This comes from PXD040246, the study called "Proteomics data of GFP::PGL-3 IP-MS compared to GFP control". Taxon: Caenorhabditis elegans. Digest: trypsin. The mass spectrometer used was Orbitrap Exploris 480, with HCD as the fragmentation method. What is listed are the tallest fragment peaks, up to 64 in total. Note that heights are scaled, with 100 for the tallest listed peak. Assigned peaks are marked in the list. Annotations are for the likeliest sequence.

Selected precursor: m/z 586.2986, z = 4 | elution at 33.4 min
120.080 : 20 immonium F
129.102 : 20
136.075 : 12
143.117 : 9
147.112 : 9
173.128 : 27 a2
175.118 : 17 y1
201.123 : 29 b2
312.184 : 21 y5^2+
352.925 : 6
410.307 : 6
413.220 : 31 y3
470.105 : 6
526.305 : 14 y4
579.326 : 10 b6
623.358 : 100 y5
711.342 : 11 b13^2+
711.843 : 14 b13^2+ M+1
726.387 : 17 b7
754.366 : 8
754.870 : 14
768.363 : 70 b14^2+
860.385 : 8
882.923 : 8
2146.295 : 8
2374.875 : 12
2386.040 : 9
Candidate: SIAHGLFLDQSHDNPSPIHTR
P(correct): 0.90
Precursor mass error: +3.8 ppm | Cleavages seen: 9 of 20